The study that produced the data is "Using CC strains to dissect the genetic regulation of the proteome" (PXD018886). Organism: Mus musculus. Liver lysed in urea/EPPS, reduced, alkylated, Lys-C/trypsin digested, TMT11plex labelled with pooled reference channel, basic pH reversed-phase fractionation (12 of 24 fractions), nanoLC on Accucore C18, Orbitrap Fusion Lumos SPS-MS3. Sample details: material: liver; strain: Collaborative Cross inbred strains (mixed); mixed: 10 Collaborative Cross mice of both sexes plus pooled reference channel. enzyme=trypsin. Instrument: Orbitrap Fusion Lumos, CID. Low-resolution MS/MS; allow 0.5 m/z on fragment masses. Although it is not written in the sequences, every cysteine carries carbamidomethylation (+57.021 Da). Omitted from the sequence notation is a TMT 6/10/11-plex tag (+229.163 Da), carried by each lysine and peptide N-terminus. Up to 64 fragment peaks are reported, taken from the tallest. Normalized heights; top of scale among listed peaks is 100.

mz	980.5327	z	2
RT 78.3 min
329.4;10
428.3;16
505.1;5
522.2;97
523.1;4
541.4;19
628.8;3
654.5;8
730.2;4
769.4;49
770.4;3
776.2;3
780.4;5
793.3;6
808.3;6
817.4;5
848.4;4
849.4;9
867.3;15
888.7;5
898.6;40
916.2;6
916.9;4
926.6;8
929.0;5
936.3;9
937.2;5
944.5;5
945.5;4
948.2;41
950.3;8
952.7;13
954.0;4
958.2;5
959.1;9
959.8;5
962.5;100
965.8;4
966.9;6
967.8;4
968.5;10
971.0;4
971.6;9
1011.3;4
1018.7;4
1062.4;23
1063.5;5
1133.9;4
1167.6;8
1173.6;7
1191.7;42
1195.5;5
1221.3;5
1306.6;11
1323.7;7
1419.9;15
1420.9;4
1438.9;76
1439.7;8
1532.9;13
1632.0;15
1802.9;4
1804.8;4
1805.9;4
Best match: VVILDEPTAGVDPYSR, 99%
PTMs: only the fixed ones
Elemental formula: C85[13C]4H143N20[15N]O28
Monoisotopic mass: 1959.0516 Da
Error: -0.4 ppm
Bonds covered: 9 of 15
Protein: Phospholipid-transporting ATPase ABCA1 (Abca1, P41233)
Protein positions: 1053-1068
Taxon: Mus musculus
Measured neutral mass: 1959.051 Da
Explained peaks:
* 522.2 = y4
* 793.3 = y7 +GVD
* 1062.4 = y10 +PTA
* 1191.7 = y11 +E
* 1306.6 = y12 +D
* 1419.9 = y13 +L
* 1532.9 = y14 +I
* 1632.0 = y15 +V
* 329.4 = b1 +V
* 428.3 = b2 +V
* 541.4 = b3 +I
* 654.5 = b4 +L
* 769.4 = b5 +D
* 898.6 = b6 +E
* 1167.6 = b9 +PTA
* 1323.7 = b11 +GV
* 1438.9 = b12 +D
* 505.1 = y4-NH3
* 1173.6 = y11-H2O
* 971.6 = parent-H2O²⁺
* 523.1 = y4 iso1
* 770.4 = b5 iso1
* 1063.5 = y10 iso1
* 1439.7 = b12 iso1